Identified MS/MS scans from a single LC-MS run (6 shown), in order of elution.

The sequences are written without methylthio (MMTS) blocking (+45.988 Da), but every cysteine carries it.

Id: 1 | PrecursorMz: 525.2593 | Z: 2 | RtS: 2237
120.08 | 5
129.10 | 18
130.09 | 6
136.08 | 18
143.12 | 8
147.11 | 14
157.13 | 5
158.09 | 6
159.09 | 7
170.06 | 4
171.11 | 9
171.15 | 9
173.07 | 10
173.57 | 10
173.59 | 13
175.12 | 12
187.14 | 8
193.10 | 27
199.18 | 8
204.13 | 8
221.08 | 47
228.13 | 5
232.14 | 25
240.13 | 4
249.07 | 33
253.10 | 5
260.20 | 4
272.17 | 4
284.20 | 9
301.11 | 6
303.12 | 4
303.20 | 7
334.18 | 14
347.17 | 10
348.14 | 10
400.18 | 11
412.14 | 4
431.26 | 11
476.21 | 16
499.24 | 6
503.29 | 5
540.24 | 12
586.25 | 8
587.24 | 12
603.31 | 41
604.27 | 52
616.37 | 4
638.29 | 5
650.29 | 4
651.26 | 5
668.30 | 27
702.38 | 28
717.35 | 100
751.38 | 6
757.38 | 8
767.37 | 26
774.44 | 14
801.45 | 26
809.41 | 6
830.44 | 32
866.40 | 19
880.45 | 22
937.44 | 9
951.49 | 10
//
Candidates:
1. CVVVGDGAVGK	firm
Intensity explained: 28%
Residues the ladder does not order: C1-V2, G5-D6, G7-A8
Marked peaks: y1 147.11, y2 204.13, y3 303.20, y5 431.26, y7 603.31, y8 702.38, y9 801.45, b2 249.07, b3 348.14, y1-H2O 129.10, y1-NH3 130.09, a2 221.08, internal-GAV 228.13, internal-GDGA 301.11
Looks chimeric with: GYILQEDGR, 2+, precursor 525.76. Ions: y1 175.12, y2 232.14, b3 334.18, y3 347.17, y4 476.21, y5 604.27, y6 717.35, y7 830.44

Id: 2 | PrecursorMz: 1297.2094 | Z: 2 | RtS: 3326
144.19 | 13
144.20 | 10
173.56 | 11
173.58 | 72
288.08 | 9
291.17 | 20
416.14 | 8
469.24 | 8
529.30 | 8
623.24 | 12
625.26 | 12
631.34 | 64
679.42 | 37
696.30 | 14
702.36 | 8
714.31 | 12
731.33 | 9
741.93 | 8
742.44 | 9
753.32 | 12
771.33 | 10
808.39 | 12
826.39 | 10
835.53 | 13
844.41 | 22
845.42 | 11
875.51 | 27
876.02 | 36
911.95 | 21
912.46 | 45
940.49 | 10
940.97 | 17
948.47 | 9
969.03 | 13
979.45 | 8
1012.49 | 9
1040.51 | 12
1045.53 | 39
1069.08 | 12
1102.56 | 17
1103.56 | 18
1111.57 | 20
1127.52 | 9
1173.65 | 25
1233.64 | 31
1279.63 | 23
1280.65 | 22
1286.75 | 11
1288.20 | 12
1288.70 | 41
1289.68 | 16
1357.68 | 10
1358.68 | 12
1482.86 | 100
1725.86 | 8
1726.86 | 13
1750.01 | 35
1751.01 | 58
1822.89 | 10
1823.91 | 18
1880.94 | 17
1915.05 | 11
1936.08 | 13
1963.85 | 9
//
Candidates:
1. GLLSSAEGEPAVPVLSNHRPPQPLK	good
Intensity explained: 41%
Protein's organism: Mus musculus
Residues the ladder does not order: G1-A6, G8-E9, P10-A11, P13-V14, S16-H18, P20-K25
Marked peaks: y6 679.42, y7 835.53, y10 1173.65, y11 1286.75, y13 1482.86, y13++ 741.93, y16 1750.01, y16++ 875.51, y18 1936.08, b6 529.30, b9 844.41, b11 1012.49, b12 1111.57, b9-H2O 826.39, b14-H2O 1289.68, prec-H2O++ 1288.20, prec-NH3++ 1288.70, y13++ 13C 742.44, y16++ 13C 876.02, y16 13C 1751.01

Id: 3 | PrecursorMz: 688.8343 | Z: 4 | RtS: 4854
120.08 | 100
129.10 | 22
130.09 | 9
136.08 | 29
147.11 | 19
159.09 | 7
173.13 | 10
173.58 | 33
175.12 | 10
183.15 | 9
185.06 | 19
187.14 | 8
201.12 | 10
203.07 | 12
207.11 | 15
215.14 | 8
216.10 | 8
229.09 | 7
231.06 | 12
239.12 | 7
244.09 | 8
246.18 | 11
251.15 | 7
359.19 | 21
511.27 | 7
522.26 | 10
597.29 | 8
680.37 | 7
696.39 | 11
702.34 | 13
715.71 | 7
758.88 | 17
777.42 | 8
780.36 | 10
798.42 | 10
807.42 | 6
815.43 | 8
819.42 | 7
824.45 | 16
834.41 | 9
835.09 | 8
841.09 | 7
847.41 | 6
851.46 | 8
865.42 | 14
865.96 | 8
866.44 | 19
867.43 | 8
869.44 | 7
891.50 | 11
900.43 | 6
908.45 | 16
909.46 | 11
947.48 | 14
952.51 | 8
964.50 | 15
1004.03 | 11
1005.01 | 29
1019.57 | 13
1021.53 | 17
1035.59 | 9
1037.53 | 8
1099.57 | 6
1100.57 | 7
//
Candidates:
1. FSQMLHPIFEEASDVIKEEYPDK	good
Intensity explained: 39%
Protein's organism: Mus musculus
Residues the ladder does not order: F1-H6, P7-V15, P21-D22
Marked peaks: y1 147.11, y3 359.19, y4 522.26, y6 780.36, y7 908.45, y8 1021.53, y8++ 511.27, y17++ 1005.01, y1-H2O 129.10, y1-NH3 130.09, y16-H2O++ 947.48, a2 207.11, imm(F) 120.08, imm(Y) 136.08

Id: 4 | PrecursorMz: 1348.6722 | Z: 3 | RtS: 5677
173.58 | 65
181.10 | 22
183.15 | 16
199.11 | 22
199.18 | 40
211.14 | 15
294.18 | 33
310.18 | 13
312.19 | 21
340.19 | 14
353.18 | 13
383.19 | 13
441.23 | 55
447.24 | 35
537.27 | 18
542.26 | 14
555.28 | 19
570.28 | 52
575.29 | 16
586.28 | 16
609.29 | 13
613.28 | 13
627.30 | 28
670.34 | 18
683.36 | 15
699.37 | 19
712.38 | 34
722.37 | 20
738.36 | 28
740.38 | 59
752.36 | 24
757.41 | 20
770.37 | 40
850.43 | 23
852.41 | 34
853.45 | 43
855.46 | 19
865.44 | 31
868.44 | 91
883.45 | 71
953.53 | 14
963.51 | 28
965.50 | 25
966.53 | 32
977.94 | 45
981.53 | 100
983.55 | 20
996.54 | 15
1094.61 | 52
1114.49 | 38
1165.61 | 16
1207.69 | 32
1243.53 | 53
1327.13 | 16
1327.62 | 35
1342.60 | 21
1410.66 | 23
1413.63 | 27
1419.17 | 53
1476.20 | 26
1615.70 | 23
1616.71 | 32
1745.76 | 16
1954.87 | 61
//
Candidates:
1. IIPTLEEGLQLPSPTATSQLPLESDAVECLNYQHYK	good
Intensity explained: 49%
Protein's organism: Mus musculus
Residues the ladder does not order: I1-Q10, P12-S13, P14-L20, P21-E23, S24-D25, Y35-K36
Marked peaks: y2 310.18, y3 447.24, y4 575.29, y5 738.36, y6 852.41, y7 965.50, y8 1114.49, y9 1243.53, y10 1342.60, y11 1413.63, y13 1615.70, y16 1954.87, y16++ 977.94, y23++ 1327.13, y25++ 1419.17, b10 1094.61, b11 1207.69, y25-NH3++ 1410.66, a2 199.18, internal-IPT-H2O 294.18, internal-IPT 312.19, internal-PLE 340.19, internal-PSPT 383.19, internal-PTLE 441.23, internal-PSPTAT 555.28, internal-PTLEE 570.28, internal-PTATSQ 586.28, internal-PLESDA 613.28, internal-PTLEEG 627.30, y23++ 13C 1327.62, y13 13C 1616.71

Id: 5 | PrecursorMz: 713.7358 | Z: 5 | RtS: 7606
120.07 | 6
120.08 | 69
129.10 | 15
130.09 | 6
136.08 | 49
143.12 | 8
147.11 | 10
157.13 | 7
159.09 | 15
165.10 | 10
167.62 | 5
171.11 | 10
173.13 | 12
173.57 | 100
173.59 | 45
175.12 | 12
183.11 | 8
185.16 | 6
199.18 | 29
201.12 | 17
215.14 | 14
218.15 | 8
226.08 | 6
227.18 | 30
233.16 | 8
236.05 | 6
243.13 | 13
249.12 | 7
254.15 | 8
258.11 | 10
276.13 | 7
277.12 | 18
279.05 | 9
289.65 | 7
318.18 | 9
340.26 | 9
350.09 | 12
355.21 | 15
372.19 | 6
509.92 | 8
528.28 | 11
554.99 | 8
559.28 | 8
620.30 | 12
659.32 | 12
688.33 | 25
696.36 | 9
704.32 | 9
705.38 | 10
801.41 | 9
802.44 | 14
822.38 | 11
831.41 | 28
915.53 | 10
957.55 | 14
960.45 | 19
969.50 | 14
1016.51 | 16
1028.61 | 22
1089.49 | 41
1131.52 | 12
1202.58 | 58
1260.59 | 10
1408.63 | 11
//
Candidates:
1. FQSSAVMALQEACEAYLVGLFEDTNLCAIHAK	good
Intensity explained: 31%
Residues the ladder does not order: F1-Q2, S3-V6, M7-A8, L9-L20, T24-N25, C27-I29
Marked peaks: y1 147.11, y2 218.15, y3 355.21, y6 688.33, y7 801.41, y9 1016.51, y10 1131.52, y11 1260.59, y12++ 704.32, b2 276.13, b6 620.30, b8 822.38, y1-H2O 129.10, y1-NH3 130.09, y2-NH3 201.12, internal-GLF 318.18, internal-EAC 350.09, imm(F) 120.08, imm(Y) 136.08

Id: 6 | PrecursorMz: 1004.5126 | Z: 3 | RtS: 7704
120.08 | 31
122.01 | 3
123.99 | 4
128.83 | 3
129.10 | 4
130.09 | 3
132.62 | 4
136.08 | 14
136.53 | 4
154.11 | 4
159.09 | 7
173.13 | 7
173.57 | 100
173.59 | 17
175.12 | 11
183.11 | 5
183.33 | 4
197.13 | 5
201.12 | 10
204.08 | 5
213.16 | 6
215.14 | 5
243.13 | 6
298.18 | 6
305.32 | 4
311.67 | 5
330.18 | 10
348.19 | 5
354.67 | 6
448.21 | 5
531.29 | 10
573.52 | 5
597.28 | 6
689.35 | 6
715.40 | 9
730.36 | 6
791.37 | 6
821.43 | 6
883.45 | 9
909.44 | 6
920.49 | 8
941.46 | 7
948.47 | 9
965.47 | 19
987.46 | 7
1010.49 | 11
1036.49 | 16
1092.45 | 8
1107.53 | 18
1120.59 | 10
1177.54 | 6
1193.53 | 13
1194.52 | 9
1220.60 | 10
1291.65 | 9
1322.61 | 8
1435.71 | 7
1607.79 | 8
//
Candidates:
1. SATETIGSFLDSTSPLLAIAACTALGEIGR	good
Intensity explained: 29%
Protein's organism: Mus musculus
Residues the ladder does not order: S1-L16, C22-T23, A24-L25, G26-G29
Marked peaks: y1 175.12, y5 531.29, y7 715.40, y9 965.47, y10 1036.49, y11 1107.53, y12 1220.60, y13 1291.65, b16 1607.79, internal-SPL 298.18, internal-SFL-H2O 330.18, internal-SFL 348.19, imm(F) 120.08

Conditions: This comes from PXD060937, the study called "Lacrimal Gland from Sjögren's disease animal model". The sample analysed here came from Mus musculus. The digest was prepared with trypsin. Spectra were recorded on Orbitrap Fusion ETD using HCD fragmentation.